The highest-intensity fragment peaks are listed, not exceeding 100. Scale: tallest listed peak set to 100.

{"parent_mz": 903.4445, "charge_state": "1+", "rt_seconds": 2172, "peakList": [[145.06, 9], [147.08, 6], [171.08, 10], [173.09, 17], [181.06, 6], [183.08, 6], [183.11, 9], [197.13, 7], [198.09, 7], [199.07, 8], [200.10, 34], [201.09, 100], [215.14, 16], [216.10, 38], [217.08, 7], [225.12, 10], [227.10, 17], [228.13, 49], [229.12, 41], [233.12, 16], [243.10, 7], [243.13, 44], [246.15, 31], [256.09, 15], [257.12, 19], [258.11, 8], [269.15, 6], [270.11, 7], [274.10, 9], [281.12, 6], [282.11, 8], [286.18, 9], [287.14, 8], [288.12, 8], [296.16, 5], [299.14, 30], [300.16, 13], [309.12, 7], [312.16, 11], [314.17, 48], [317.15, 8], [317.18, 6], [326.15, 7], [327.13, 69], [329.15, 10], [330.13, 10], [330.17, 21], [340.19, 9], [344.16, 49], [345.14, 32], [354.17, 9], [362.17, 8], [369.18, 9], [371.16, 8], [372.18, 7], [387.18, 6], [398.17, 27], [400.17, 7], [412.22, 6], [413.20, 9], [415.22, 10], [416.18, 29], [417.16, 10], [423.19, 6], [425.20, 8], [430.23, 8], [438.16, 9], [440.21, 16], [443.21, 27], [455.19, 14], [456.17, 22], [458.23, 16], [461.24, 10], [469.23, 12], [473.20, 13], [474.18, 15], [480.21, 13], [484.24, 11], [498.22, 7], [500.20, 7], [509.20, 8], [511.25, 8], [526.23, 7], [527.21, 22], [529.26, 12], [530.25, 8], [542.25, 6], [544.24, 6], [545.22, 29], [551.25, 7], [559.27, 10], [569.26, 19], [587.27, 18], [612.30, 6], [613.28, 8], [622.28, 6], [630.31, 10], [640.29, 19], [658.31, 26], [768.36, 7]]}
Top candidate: AEIESGAQV, very strong
Elemental formula: C37H62N10O16; Precursor mass error: +3.0 ppm; Intensity explained: 42%; Bond coverage: 6 of 8; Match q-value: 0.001; Observed mass: 902.437 Da
Fragment assignments: 173.09 a2; 198.09 internal SGA-H2O; 201.09 b2; 216.10 internal SGA; 228.13 y2-H2O; 246.15 y2; 256.09 internal ESG-H2O; 257.12 internal GAQ; 274.10 internal ESG; 286.18 a3; 312.16 internal IES-H2O; 314.17 b3; 317.18 y3; 330.17 internal IES; 344.16 internal SGAQ; 345.14 internal ESGA; 354.17 internal EIE-H2O; 372.18 internal EIE; 415.22 a4; 425.20 b4-H2O; 443.21 b4; 461.24 y5; 530.25 b5; 559.27 a6; 569.26 b6-H2O; 587.27 b6; 630.31 a7; 640.29 b7-H2O; 658.31 b7; 768.36 b8-H2O

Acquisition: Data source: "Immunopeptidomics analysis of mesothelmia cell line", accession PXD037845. Biological source: Homo sapiens. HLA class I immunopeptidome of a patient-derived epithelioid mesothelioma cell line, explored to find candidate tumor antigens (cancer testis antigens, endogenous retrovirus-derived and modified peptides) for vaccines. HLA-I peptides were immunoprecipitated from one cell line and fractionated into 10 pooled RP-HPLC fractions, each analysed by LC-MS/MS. No digest: the peptides were measured without adding a protease. For these measurements the instrument was Orbitrap Fusion.